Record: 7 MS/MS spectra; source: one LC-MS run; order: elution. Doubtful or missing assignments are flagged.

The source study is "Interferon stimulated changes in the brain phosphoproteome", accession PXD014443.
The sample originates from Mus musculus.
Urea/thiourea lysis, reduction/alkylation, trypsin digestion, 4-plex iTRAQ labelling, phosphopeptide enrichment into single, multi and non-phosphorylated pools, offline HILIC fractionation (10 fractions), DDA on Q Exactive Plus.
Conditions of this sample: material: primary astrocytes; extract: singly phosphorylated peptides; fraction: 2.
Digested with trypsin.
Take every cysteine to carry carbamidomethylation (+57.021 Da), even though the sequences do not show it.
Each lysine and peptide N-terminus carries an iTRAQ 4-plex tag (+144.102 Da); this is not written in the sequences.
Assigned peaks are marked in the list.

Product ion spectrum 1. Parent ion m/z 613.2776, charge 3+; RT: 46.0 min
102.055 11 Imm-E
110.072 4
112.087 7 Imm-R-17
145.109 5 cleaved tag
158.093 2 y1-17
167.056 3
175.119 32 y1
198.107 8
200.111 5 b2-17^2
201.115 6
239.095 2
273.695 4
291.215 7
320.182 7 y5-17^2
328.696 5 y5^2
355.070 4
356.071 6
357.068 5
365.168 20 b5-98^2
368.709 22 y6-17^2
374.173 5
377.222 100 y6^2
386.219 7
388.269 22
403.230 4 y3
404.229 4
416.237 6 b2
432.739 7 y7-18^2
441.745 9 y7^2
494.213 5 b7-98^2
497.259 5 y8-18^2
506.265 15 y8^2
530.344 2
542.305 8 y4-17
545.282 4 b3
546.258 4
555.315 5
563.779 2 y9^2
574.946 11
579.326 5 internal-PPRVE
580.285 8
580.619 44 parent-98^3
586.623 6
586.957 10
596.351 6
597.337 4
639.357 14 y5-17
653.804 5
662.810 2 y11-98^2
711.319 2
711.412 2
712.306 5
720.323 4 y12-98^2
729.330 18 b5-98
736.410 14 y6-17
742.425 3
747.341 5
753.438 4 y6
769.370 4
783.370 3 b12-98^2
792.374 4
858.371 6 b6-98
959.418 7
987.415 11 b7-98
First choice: RDES[+79.9663]DEEPPRVER [0.99]
Theoretical neutral mass: 1836.8125 Da
Mass error: -0.8 ppm
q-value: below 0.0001

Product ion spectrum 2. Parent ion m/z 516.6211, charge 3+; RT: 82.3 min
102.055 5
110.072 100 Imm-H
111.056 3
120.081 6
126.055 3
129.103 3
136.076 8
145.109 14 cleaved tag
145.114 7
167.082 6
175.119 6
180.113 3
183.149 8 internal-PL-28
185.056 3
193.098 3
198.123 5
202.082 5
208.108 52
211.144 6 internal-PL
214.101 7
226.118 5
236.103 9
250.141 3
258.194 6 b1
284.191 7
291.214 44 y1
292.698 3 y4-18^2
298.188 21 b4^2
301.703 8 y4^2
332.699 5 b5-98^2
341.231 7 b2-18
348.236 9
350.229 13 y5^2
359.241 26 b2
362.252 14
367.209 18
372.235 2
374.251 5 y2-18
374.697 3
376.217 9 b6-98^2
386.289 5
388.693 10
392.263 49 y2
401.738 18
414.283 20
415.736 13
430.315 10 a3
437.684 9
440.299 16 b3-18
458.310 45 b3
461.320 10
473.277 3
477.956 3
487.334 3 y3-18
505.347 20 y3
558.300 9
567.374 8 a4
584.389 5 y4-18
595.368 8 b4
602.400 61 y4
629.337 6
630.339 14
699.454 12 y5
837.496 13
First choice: ITVHS[+79.9663]SPPLTK [0.75] / ITVHSS[+79.9663]PPLTK [0.25]
The peaks do not settle the modification site.
From protein: Probable JmjC domain-containing histone demethylation protein 2C (Jmjd1c, Q69ZK6)

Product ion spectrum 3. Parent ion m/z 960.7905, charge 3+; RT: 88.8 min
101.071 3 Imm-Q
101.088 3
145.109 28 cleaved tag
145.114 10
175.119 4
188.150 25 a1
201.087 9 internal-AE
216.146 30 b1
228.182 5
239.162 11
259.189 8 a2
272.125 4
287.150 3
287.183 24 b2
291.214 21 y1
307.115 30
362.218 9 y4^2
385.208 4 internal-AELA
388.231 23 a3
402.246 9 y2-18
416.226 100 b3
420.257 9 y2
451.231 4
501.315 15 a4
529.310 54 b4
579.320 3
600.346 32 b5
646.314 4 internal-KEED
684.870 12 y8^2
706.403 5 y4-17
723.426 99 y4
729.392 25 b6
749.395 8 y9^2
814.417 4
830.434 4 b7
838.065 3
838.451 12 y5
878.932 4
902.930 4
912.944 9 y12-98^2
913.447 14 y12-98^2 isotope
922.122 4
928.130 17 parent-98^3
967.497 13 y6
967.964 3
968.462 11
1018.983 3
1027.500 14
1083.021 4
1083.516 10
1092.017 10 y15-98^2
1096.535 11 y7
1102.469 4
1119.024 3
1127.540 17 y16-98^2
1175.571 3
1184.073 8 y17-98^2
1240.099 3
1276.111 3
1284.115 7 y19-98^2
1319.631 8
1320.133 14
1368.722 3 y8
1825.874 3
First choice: AAELAETQS[+79.9663]EEEKEEDFREK [0.99]
Theoretical neutral mass: 2879.3439 Da
Mass error: +2.0 ppm
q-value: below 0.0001
From protein: WD repeat and HMG-box DNA-binding protein 1 (Wdhd1, P59328)

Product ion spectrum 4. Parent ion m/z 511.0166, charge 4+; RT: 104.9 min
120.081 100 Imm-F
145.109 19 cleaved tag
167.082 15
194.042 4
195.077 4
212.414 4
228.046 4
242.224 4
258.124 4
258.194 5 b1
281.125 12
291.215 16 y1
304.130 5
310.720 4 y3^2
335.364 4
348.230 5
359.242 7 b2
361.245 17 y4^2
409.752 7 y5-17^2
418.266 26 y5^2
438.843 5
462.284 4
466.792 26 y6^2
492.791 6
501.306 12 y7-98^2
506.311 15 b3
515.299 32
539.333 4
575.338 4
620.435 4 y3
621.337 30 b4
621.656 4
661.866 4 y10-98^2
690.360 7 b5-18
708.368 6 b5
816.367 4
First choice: LTFDSSFS[+79.9663]PNTGKK [0.95]
Theoretical neutral mass: 2040.0294 Da
Mass error: +3.8 ppm
From protein: Non-selective voltage-gated ion channel VDAC1 (Vdac1, Q60932)

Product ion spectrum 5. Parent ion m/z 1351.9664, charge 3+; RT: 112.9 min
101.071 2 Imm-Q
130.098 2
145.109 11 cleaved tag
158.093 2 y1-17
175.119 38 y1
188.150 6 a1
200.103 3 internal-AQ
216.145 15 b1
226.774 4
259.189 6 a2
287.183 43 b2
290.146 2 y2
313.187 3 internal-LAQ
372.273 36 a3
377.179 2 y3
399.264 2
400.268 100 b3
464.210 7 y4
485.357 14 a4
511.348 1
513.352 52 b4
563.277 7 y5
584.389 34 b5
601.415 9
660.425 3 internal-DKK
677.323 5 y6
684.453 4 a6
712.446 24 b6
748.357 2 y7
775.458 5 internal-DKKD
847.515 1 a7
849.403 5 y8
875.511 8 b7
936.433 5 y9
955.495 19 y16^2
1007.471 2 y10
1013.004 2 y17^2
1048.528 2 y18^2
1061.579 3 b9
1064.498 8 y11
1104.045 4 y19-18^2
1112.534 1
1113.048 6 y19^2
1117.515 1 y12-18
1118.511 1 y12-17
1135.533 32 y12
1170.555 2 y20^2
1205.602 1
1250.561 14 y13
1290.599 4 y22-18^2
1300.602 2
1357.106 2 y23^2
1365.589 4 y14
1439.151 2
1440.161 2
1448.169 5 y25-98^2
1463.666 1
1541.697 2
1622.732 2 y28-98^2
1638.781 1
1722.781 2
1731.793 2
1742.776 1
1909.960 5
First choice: AALLAQYADVT[+79.9663]DEEDEADKKDDAGASTANVSSDR [0.99]
Theoretical neutral mass: 4052.8701 Da
Mass error: +1.8 ppm
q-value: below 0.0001
From protein: Coiled-coil domain-containing protein 43 (Ccdc43, Q9CR29)

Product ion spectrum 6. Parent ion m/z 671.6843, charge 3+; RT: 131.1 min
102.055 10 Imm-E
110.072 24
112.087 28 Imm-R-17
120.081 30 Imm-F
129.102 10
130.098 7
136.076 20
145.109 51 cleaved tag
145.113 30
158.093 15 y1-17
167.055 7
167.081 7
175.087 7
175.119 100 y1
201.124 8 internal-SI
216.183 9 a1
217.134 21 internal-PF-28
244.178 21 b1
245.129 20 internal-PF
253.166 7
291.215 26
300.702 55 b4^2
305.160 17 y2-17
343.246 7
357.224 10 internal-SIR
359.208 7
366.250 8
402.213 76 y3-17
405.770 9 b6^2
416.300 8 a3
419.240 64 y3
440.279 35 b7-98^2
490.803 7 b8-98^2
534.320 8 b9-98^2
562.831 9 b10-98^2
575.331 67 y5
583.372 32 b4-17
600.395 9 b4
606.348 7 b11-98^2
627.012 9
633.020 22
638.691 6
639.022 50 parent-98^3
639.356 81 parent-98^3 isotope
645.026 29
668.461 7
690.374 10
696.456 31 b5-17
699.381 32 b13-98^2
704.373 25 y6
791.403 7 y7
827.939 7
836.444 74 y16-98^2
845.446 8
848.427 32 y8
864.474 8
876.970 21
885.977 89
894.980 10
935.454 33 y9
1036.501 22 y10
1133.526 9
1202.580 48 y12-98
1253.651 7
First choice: VSIRLPS[+79.9663]TSGSEGVPFR [0.99]
Theoretical neutral mass: 2012.0214 Da
Mass error: +4.8 ppm
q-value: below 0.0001
From protein: Ephrin type-A receptor 2 (Epha2, Q03145)

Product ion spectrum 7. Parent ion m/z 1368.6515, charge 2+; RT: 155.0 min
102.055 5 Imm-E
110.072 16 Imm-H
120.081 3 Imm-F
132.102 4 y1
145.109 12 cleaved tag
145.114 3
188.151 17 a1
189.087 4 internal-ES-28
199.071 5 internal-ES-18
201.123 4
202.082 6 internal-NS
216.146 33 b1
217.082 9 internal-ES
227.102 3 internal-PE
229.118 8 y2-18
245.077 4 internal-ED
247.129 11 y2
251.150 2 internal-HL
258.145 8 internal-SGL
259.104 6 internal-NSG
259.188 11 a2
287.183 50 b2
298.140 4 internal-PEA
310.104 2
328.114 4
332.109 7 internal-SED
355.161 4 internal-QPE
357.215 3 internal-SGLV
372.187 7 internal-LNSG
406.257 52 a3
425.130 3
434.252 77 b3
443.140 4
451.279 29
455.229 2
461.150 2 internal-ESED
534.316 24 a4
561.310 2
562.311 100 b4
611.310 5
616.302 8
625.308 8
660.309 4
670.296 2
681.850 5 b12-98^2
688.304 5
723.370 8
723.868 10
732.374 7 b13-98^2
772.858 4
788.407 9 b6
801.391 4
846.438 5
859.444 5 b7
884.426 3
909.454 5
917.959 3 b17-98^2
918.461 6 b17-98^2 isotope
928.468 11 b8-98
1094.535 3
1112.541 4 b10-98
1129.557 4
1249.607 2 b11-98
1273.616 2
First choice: AAFQPEAS[+79.9663]PSHLTLNSGLVESEDL [0.85] / AAFQPEASPS[+79.9663]HLTLNSGLVESEDL [0.10]
The peaks do not settle the modification site.
Theoretical neutral mass: 2735.2813 Da
Mass error: +2.6 ppm
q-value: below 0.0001
From protein: Palladin (Palld, Q9ET54)